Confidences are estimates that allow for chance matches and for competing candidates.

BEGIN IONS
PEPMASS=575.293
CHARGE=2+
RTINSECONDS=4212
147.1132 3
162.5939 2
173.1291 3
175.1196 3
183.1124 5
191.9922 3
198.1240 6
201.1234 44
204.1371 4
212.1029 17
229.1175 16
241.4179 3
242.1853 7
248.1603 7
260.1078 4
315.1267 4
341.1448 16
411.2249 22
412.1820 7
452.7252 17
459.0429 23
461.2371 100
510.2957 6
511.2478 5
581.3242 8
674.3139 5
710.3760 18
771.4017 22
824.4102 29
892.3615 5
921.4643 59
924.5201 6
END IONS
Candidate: VQ(+0.98)PNEAVYTK
Confidence: near certain
Mods: deamidation on Q2; Elemental formula: C51H80N12O18; Source protein: Glucose-6-phosphate 1-dehydrogenase (G6PD, P11413); Measured neutral mass: 1148.571 Da
Peak identities: 147.1132 = y1 +K, 248.1603 = y2 +T, 411.2249 = y3 +Y, 510.2957 = y4 +V, 581.3242 = y5 +A, 710.3760 = y6 +E, 824.4102 = y7 +N, 921.4643 = y8 +P, 461.2371 = y8 2+, 229.1175 = b2 +VQ(+0.98), 452.7252 = y8-NH3 2+, 201.1234 = a2, 212.1029 = internal-PN, 341.1448 = internal-Q(+0.98)PN, 412.1820 = internal-PNEA, 511.2478 = internal-PNEAV, 674.3139 = internal-PNEAVY

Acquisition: The sample analysed here came from Homo sapiens. Sample conditions: strain: U2OS; material: whole cell lysate; method: SILAC (light vs heavy arginine), Q Exactive Top10 DDA. Proteins were proteolysed with trypsin. Which fragmentation method? HCD.